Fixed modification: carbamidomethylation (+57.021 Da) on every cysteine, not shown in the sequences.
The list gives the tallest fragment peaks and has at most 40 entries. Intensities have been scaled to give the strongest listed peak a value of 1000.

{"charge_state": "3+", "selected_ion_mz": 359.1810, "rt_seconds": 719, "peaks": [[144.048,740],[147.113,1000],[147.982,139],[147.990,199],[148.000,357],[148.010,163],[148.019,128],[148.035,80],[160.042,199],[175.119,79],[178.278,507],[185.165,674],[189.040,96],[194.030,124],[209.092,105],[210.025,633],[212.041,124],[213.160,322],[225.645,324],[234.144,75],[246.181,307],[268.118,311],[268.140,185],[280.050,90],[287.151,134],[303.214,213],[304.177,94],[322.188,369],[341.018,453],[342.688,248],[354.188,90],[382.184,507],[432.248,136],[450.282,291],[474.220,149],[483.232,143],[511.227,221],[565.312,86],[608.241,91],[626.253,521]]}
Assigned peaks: 147.113 (y1), 225.645 (y3++), 268.140 (b2), 303.214 (y2), 354.188 (a3), 382.184 (b3), 450.282 (y3), 483.232 (a4), 511.227 (b4), 565.312 (y4), 608.241 (b5-H2O), 626.253 (b5)
Proposed sequence: [Gln->pyro-Glu]-QRNEDFRK
Assignment confidence: very high
Mods: cyclisation to pyroglutamate on the N-terminus
Elemental formula: C45H70N16O15
Theoretical neutral mass: 1074.5207 Da
Precursor mass error: +0.5 ppm
Intensity explained: 34%
Backbone bonds with an ion: 6 of 7
Neutral mass: 1074.521 Da
Order not fixed by the main ion series: Q1-R2

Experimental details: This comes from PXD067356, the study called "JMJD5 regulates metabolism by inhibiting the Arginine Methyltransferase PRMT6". Species listed for the study: Homo sapiens and Mus musculus. The sample: genotype: JMJD5 wild type. Protease for the digest: trypsin. Fragment spectra were generated by HCD and measured on Orbitrap Fusion Lumos.